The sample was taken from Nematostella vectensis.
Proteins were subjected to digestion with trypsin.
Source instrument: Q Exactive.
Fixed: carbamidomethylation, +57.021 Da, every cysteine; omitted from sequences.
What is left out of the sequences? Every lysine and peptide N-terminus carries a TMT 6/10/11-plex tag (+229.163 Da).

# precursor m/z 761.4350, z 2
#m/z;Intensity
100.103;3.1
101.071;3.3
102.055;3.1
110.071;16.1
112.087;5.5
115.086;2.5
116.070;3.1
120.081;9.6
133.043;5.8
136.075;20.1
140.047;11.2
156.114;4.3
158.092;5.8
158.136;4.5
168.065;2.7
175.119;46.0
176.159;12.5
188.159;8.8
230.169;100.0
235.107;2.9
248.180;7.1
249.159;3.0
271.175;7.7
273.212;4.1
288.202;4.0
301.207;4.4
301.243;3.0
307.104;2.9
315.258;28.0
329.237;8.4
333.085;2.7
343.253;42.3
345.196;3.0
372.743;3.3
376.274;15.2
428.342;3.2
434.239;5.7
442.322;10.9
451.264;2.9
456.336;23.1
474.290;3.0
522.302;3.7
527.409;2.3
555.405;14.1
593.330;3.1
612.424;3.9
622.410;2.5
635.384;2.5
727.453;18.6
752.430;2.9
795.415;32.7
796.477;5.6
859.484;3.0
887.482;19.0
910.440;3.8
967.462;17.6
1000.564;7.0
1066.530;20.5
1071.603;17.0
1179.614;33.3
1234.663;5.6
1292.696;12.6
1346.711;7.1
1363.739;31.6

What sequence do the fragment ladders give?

Precursor m/z = 761.4350, charge = 2+, neutral mass = 1520.855 Da.

y ladder as read from the C-terminus, with water plus a proton (19.018) as the base:
y1 175.119: +156.101 = R
y2 288.202: +113.083 = L/I
y3 451.264: +163.062 = Y
y4 522.302: +71.038 = A
y5 635.384: +113.082 = L/I
y6 795.415: +160.031 = C(+57.02)
y7 910.440: +115.025 = D
y8 967.462: +57.022 = G
y9 1066.530: +99.068 = V
y10 1179.614: +113.084 = L/I
Going from the last y ion to the whole peptide (MH+): 342.25 = L/I with the terminal +229.16

b series, read from the N-terminus, beginning at a proton (1.007):
b1 343.253: +342.246 = L/I with the terminal +229.16
b2 456.336: +113.083 = L/I
b3 555.405: +99.069 = V
b4 612.424: +57.019 = G
b5 727.453: +115.029 = D
b6 887.482: +160.029 = C(+57.02)
b7 1000.564: +113.082 = L/I
b8 1071.603: +71.039 = A
b9 1234.663: +163.060 = Y
Delta mass, final b ion to full peptide (MH+ minus water): 269.19 = a gap that may be L/I + R (this step gives no order)

matched_peptide = IIVGDCIAYLR; calculated_mass = 1520.859 Da. The mass differences alone cannot distinguish L from I.

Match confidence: almost certain
Matched peaks: imm R-NH3 at 112.09; imm C(cam) at 133.04; imm Y at 136.08; y1-NH3+ at 158.09; y1+ at 175.12; intact tag at 230.17; AY internal at 235.11; y2-NH3+ at 271.18; y2+ at 288.20; a1+ at 315.26; GDC internal at 333.09; b1+ at 343.25; a2+ at 428.34; y3-NH3+ at 434.24; y3+ at 451.26; b2+ at 456.34; y4+ at 522.30; a3+ at 527.41; b3+ at 555.41; b4+ at 612.42; y5+ at 635.38; b5+ at 727.45; prec-H2O++ at 752.43; y6+ at 795.42; a6+ at 859.48; b6+ at 887.48; y7+ at 910.44; y8+ at 967.46; b7+ at 1000.56; y9+ at 1066.53; b8+ at 1071.60; y10+ at 1179.61; b9+ at 1234.66